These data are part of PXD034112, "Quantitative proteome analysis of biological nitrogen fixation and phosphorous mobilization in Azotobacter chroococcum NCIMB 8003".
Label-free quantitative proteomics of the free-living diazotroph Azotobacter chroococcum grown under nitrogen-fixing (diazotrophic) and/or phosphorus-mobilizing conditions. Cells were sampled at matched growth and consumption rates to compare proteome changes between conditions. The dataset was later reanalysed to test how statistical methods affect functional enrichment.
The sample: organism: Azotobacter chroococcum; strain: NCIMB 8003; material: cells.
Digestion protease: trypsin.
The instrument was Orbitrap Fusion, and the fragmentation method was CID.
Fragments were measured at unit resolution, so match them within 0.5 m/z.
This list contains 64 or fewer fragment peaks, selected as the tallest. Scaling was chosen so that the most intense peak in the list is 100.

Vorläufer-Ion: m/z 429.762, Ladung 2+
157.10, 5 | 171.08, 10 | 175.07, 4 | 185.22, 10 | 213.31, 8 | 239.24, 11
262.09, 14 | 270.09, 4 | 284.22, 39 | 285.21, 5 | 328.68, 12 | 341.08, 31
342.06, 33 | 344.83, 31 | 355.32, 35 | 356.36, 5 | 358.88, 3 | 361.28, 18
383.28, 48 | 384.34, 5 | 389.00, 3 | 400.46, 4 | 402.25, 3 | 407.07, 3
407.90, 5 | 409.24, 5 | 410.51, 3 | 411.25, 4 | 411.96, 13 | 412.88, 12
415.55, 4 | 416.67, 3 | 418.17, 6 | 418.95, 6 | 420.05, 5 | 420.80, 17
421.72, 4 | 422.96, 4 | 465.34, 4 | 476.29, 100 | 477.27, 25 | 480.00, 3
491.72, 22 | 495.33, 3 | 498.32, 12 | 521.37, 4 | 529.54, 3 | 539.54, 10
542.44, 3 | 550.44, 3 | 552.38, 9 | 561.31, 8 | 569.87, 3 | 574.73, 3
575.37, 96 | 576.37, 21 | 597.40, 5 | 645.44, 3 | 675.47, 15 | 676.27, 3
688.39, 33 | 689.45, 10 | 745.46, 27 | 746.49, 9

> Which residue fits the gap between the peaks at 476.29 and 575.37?
Delta = 99.08; match: valine (V) (residue mass 99.07).

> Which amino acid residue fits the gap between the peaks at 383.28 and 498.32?
Difference 115.04, in line with aspartate (D) (residue mass 115.03).

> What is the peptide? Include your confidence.
LGLVDVSR (99%)

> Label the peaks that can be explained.
476.29: y(4)+, 575.37: y(5)+, 383.28: b(4)+, 284.22: b(3)+, 688.39: y(6)+, 344.83: y(6)++, 745.46: y(7)+, 477.27: y(4)+ isotope, 576.37: y(5)+ isotope, 361.28: y(3)+, 420.80: parent-H2O++, 262.09: y(2)+, 498.32: b(5)+, 689.45: y(6)+ isotope, 171.08: b(2)+, 746.49: y(7)+ isotope, 384.34: b(4)+ isotope, 597.40: b(6)+, 157.10: y(1)-H2O+, 175.07: y(1)+

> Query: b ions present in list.
b2, b3, b4, b5 and b6.